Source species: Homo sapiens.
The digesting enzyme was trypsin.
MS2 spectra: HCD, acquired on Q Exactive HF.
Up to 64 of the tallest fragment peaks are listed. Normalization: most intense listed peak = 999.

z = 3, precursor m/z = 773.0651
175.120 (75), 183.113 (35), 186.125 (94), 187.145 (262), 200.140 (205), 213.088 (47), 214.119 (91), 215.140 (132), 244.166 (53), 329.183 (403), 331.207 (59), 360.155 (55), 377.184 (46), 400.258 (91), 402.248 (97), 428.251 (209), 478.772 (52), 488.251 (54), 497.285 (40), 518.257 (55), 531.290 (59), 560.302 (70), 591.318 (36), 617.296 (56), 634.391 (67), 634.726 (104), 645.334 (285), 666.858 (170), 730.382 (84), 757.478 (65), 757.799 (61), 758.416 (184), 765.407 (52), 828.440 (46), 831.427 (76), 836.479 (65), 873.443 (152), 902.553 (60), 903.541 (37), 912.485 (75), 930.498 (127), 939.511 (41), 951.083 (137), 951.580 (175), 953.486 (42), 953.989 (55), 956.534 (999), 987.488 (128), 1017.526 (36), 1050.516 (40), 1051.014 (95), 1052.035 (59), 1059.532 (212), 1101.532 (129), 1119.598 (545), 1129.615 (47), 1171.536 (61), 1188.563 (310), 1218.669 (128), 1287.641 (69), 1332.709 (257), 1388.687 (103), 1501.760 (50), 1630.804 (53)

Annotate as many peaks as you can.
175.120: y1, 183.113: b2-NH3, 200.140: b2, 331.207: y3, 360.155: internal PDF, 402.248: y4, 488.251: internal KPDF, 531.290: y5, 617.296: internal PDFKE, 645.334: y6, 730.382: internal PDFKEL, 758.416: y7, 873.443: y8, 912.485: b8-NH3, 953.486: y17^2, 953.989: y17^2 isotope, 987.488: y9, 1050.516: y19-H2O^2, 1051.014: y19-NH3^2, 1059.532: y19^2, 1101.532: y10, 1129.615: b10, 1171.536: y11-NH3, 1188.563: y11, 1287.641: y12, 1388.687: y13, 1501.760: y14, 1630.804: y15

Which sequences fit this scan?
AKPDFKELTVSNNDINEAGVR
Conf.: secure, 99%
Also possible: none found

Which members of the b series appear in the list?
b2 and b10.

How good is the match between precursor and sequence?
The deviation from the calculated m/z of 773.0643 is +1.1 ppm.

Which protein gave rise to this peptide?
Ribonuclease inhibitor (RNH1, P13489), residues 168 to 188.

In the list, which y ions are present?
y1, y3, y4, y5, y6, y7, y8, y9, y10, y11, y12, y13, y14, y15, y17 and y19.